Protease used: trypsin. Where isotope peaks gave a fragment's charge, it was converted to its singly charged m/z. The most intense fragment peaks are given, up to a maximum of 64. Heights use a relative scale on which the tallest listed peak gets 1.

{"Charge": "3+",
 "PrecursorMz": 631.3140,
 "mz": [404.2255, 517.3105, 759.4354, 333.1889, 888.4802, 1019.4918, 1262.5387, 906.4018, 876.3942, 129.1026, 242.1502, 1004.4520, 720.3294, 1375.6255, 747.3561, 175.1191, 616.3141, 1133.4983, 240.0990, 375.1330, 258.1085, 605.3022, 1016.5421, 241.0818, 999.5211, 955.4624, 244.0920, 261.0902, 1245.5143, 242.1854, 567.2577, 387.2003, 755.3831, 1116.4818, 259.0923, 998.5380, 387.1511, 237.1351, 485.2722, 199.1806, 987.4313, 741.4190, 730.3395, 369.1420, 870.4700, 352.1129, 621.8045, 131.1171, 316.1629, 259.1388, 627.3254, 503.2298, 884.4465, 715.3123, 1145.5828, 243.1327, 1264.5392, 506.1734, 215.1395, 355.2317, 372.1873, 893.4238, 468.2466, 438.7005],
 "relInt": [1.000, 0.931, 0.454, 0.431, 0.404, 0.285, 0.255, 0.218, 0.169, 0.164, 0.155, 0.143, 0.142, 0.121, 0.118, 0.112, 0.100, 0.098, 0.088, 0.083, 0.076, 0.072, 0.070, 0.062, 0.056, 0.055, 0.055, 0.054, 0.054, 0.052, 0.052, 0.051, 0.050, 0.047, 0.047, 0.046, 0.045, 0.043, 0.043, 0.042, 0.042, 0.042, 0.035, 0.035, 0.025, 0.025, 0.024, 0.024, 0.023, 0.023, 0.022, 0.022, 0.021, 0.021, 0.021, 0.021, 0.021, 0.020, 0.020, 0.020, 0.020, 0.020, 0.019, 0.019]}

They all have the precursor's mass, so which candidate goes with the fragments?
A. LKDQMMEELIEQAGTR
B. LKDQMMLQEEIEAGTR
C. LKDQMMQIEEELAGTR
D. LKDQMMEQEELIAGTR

The peptide is LKDQMMEQEELIAGTR (D). Number of matched b and y ions: 12 for A, 8 for B, 10 for C and 19 for D.

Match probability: 0.85
Not ruled out: KLDQMMEQEELIAGTR (confidence 0.15)
Labelled peaks (first sequence): 175.12 = y1, 333.19 = y3, 404.23 = y4, 517.31 = y5, 759.44 = y7, 888.48 = y8, 1016.54 = y9, 1145.58 = y10, 242.19 = b2, 485.27 = b4, 616.31 = b5, 747.36 = b6, 876.39 = b7, 438.70 = b7 2+, 1004.45 = b8, 1133.50 = b9, 567.26 = b9 2+, 1262.54 = b10, 1375.63 = b11, 259.14 = y2-NH3, 316.16 = y3-NH3, 387.20 = y4-NH3, 741.42 = y7-H2O, 870.47 = y8-H2O, 998.54 = y9-H2O, 999.52 = y9-NH3, 468.25 = b4-NH3, 987.43 = b8-NH3, 1116.48 = b9-NH3, 1245.51 = b10-NH3, 215.14 = internal EL-CO, 240.10 = internal EQ-H2O, 241.08 = internal EE-H2O, 242.15 = internal IAG, 243.13 = internal EL, 244.09 = internal DQ, 258.11 = internal EQ, 259.09 = internal EE, 261.09 = internal ME, 355.23 = internal LIAG, 369.14 = internal EQE-H2O, 372.19 = internal KDQ, 375.13 = internal DQM, 387.15 = internal EQE, 503.23 = internal KDQM, 506.17 = internal DQMM